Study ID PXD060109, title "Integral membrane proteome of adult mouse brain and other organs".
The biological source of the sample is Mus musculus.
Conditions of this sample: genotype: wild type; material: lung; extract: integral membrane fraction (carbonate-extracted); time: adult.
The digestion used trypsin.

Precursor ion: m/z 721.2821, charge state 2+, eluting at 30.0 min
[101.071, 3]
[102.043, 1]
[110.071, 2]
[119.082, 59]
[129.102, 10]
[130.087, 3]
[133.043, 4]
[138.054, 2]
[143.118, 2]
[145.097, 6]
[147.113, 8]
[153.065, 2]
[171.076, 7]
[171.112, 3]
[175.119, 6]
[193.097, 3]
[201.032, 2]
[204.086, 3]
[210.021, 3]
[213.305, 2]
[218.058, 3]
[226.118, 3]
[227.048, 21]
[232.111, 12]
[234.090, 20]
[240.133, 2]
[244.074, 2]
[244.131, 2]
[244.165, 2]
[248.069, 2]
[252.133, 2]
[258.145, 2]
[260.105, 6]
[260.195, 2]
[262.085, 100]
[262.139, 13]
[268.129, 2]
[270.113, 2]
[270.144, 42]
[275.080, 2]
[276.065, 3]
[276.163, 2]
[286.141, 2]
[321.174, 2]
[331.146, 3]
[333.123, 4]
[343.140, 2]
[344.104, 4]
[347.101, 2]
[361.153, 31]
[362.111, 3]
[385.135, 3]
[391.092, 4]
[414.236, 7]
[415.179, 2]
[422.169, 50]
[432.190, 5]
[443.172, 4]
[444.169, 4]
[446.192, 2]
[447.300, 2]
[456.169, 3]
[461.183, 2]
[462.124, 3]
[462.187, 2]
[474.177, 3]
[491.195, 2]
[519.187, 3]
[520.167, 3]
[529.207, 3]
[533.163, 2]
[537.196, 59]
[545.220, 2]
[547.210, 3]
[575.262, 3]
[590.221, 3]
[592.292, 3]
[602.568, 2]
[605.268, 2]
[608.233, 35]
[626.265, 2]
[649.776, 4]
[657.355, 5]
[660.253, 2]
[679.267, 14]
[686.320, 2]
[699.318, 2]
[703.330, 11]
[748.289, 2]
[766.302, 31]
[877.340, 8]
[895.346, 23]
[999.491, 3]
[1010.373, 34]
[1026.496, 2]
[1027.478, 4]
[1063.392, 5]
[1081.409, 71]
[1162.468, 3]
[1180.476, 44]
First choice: TC(cam)VADESAAN(deam)C(cam)DK (prob. 99%)
Chemical formula: C54H88N16O26S2; Monoisotopic mass: 1440.5497 Da; Intensity explained: 68%; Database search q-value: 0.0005; Source protein: Albumin (Alb, P07724); Residues whose order the peaks leave open: T1-C2
Identified fragments: 147.113 -> y1, 262.139 -> y2, 422.169 -> y3, 537.196 -> y4, 608.233 -> y5, 679.267 -> y6, 766.302 -> y7, 895.346 -> y8, 1010.373 -> y9, 1081.409 -> y10, 1180.476 -> y11, 262.085 -> b2, 361.153 -> b3, 432.190 -> b4, 129.102 -> y1-H2O, 130.087 -> y1-NH3, 244.131 -> y2-H2O, 519.187 -> y4-H2O, 520.167 -> y4-NH3, 590.221 -> y5-H2O, 748.289 -> y7-H2O, 877.340 -> y8-H2O, 1063.392 -> y10-H2O, 1162.468 -> y11-H2O, 244.074 -> b2-H2O, 343.140 -> b3-H2O, 529.207 -> b5-H2O, 234.090 -> a2, 143.118 -> int. VA-CO, 171.112 -> int. VA, 232.111 -> int. C(cam)V-CO, 248.069 -> int. N(deam)C(cam)-CO, 260.105 -> int. C(cam)V, 276.065 -> int. N(deam)C(cam), 286.141 -> int. VAD, 347.101 -> int. AN(deam)C(cam), 391.092 -> int. N(deam)C(cam)D, 415.179 -> int. VADE, 133.043 -> immonium C(cam)